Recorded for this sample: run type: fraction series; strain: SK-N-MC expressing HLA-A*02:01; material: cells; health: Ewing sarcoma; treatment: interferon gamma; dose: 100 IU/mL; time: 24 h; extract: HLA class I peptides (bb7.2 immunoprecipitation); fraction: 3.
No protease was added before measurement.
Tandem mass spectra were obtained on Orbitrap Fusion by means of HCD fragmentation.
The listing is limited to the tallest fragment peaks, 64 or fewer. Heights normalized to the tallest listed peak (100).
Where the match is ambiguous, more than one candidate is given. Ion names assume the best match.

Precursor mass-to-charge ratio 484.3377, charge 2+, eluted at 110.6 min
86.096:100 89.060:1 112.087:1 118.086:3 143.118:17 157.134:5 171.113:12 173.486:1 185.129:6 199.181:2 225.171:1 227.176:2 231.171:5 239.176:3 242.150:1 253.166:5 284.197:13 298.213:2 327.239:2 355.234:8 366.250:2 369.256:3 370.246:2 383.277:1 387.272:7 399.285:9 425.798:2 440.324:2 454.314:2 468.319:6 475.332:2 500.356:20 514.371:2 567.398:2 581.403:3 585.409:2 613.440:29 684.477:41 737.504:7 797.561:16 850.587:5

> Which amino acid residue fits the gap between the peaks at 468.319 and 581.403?
The gap equals 113.084 and corresponds to leucine or isoleucine (L/I), which has a residue mass of 113.084.

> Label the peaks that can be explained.
231.171 is y2, 387.272 is y3, 500.356 is y4, 613.440 is y5, 684.477 is y6, 797.561 is y7, 399.285 is y7^2+, 171.113 is b2, 284.197 is b3, 355.234 is b4, 468.319 is b5, 581.403 is b6, 737.504 is b7, 369.256 is b7^2+, 370.246 is y3-NH3, 143.118 is a2, 327.239 is a4, 440.324 is a5, 475.332 is prec-H2O^2+, 157.134 is internal LA-CO, 185.129 is internal LA, 199.181 is internal IL-CO, 227.176 is internal IL, 298.213 is internal ILA, 383.277 is internal ILR, 454.314 is internal AILR, 86.096 is Imm-L/I, 112.087 is Imm-R-NH3

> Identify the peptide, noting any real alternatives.
GILAILRVL (99%)